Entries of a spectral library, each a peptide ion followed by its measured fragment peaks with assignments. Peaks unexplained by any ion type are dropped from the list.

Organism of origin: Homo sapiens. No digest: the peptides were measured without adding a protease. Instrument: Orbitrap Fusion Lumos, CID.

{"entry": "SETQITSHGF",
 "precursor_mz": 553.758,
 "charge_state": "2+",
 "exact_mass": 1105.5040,
 "peaks": [[189.087, 117, "a2"], [217.082, 349, "b2"], [223.107, 155, "y2"], [230.113, 155, "int. TQ"], [318.129, 112, "b3"], [360.166, 477, "y3"], [428.177, 246, "b4-H2O"], [436.716, 873, "y8-H2O^2"], [445.721, 539, "y8^2"], [446.188, 141, "b4"], [447.198, 647, "y4"], [462.214, 155, "b9-H2O^2"], [530.236, 193, "y5-H2O"], [548.246, 885, "y5"], [559.271, 164, "b5"], [642.310, 140, "b6-H2O"], [660.320, 253, "b6"], [661.330, 931, "y6"], [789.388, 404, "y7"], [884.411, 256, "b8"], [890.437, 999, "y8"], [941.429, 175, "b9"]]}
Certainty: almost certain, 99%